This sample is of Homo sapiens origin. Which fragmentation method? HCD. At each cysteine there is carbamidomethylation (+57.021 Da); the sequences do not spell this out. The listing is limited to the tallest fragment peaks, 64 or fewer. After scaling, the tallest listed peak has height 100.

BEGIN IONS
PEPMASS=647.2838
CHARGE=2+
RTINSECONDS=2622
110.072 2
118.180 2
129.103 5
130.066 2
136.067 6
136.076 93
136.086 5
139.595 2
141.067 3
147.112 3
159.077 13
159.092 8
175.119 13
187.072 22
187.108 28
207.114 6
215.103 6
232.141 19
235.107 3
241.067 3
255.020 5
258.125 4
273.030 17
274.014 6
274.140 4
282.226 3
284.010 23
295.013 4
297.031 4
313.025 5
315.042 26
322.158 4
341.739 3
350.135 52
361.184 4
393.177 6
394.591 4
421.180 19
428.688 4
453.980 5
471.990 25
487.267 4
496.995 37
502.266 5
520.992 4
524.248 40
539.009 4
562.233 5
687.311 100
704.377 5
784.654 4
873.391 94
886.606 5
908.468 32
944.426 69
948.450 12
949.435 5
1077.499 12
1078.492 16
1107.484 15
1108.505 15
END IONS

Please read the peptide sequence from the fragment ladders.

The precursor at m/z 647.2838 with charge 2+ has a neutral mass of 1292.553 Da.

y ions, from the C-terminus, starting at water plus a proton (19.018):
y1 175.119: +156.101 = R
y2 232.141: +57.022 = G
y3 361.184: +129.043 = E
y4 524.248: +163.064 = Y
y5 687.311: +163.063 = Y
y6 873.391: +186.080 = W
y7 944.426: +71.035 = A
y8 1107.484: +163.058 = Y
Remainder from the last y ion to MH+: 186.08 = possibly W, or A + D, or E + G

Reading the b ions from the N-terminus, with a proton (1.007) as the start:
b ion 187.072: +186.065 = possibly W, or A + D, or E + G
b ion 350.135: +163.063 = Y

The steps fix (186.065 Da)YAWYYEGR, where a mass stands for residues that they leave open.

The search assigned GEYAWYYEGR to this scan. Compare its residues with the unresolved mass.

The gap of 186.065 is GE, calculated 186.064.
Its calculated mass is 1292.546 Da, and the precursor gives 1292.553.

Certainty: high, 99%
Interpreted peaks: immonium Y = 136.076, a2 = 159.077, immonium W = 159.092, y1 = 175.119, b2 = 187.072, int YA-28 = 207.114, y2 = 232.141, int YA = 235.107, int AW = 258.125, b3 = 350.135, y3 = 361.184, y6-17(2+) = 428.688, y4 = 524.248, y5 = 687.311, y6 = 873.391, y7 = 944.426, y8 = 1107.484